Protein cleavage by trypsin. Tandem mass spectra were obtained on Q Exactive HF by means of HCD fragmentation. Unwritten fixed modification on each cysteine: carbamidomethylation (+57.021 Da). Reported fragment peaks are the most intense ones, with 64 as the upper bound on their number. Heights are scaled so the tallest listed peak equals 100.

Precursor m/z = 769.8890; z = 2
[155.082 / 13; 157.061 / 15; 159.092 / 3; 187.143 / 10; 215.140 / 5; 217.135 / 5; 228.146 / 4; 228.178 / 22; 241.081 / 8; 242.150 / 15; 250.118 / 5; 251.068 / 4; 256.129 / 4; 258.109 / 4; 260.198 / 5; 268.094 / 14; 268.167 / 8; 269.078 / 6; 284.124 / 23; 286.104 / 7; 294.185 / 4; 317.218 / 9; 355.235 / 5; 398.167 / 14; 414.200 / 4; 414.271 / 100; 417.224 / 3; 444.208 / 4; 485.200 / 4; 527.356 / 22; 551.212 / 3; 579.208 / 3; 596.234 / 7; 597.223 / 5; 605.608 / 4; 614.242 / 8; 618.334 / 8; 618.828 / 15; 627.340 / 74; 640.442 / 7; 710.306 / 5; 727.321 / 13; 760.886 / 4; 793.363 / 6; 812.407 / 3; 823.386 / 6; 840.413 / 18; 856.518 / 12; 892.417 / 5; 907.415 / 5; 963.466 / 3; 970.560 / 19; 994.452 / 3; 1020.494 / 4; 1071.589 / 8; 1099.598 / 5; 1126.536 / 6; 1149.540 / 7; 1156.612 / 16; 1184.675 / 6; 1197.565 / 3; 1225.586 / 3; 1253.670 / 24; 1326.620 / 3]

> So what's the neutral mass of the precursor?
Applying (m/z − 1.00728) × 2 yields 1537.763 Da.

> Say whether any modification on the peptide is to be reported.
Yes, the peptide bears formylation on the N-terminus.

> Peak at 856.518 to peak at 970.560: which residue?
Subtraction gives 114.042, which matches the residue mass of asparagine (N) (114.043).

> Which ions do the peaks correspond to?
155.082 -> int. PG; 157.061 -> b1; 258.109 -> a2; 260.198 -> y2; 268.094 -> b2-H2O; 268.167 -> int. LPG; 269.078 -> b2-NH3; 284.124 -> int. EPG; 286.104 -> b2; 317.218 -> y3; 398.167 -> int. PGEN; 414.271 -> y4; 444.208 -> int. NSEI; 485.200 -> int. PGENS; 527.356 -> y5; 551.212 -> b5-H2O; 614.242 -> int. PGENSE; 618.334 -> y12-H2O^2+; 618.828 -> y12-NH3^2+; 627.340 -> y12^2+; 640.442 -> y6; 760.886 -> parent-H2O^2+; 856.518 -> y8; 970.560 -> y9; 1099.598 -> y10; 1156.612 -> y11; 1253.670 -> y12

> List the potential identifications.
{"[+27.9949]-QEPGENSEILPGLK": "85%"}

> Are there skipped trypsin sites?
None were missed.